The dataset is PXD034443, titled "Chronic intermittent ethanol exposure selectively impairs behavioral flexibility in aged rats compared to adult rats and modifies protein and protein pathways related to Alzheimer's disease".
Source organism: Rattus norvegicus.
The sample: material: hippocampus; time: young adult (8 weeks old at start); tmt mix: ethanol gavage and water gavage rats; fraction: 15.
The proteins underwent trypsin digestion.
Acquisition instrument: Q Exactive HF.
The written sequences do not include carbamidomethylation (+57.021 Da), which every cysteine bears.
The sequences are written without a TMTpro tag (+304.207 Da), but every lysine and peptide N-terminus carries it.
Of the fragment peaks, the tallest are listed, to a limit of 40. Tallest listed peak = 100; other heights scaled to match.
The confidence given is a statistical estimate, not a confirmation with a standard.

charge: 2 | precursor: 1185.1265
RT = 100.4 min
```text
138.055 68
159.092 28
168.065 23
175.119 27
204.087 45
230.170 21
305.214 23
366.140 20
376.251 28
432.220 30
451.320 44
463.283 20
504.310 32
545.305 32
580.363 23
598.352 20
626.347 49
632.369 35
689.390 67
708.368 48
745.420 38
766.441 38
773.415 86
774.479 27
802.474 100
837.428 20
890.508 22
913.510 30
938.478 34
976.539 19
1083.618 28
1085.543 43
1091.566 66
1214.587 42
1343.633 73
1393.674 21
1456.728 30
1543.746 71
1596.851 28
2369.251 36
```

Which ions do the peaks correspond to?
773.415 → b4
626.347 → b3
451.320 → y1
745.420 → a4
766.441 → y3
2369.251 → precursor
913.510 → y4
159.092 → imm(W)
1083.618 → y6
1596.851 → y10
580.363 → y2
305.214 → intact tag
463.283 → b2
598.352 → a3

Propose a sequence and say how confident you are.
#1 GTYFPTWEGLFWEK (almost certain, 99%)